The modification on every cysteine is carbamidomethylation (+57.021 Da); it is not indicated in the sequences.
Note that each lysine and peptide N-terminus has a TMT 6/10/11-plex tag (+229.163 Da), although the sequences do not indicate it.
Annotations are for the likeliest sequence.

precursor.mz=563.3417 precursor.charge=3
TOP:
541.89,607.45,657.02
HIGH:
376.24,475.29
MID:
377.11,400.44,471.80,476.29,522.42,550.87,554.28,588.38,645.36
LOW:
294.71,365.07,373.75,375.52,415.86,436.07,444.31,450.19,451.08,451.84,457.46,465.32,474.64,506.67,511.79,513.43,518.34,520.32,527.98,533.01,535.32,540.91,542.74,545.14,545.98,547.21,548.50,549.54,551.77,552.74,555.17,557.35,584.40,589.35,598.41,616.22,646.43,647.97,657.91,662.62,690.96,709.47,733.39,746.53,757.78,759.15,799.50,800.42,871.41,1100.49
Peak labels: {"376.24": "y1", "377.11": "y1+i", "400.44": "b7(2+) or y6-18(2+)", "436.07": "b8(2+) or y7-18(2+)", "475.29": "y2", "476.29": "y2+i", "522.42": "b10(2+)", "541.89": "b11-18(2+)", "550.87": "b11(2+)", "588.38": "y3", "589.35": "y3+i", "598.41": "b12-18(2+) or b5-18", "607.45": "b12(2+)", "616.22": "b5", "645.36": "y4", "646.43": "y4+i", "657.02": "b13(2+)", "746.53": "y5", "799.50": "y6-18", "871.41": "b8", "1100.49": "b11"}
Rank 1: SGAGNIAAATGLVK - 99%
Modified residues: only the fixed ones
Precursor error: -0.1 ppm
Bonds covered: 7 of 13
Species: Mus musculus
Precursor neutral mass: 1687.003 Da

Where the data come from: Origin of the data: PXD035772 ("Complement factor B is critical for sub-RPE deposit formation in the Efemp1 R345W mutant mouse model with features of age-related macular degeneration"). The sample is from Mus musculus. Digestion: trypsin. Instrument used: Orbitrap Fusion Lumos. Fragmentation used: CID. Low-resolution MS/MS; allow 0.5 m/z on fragment masses.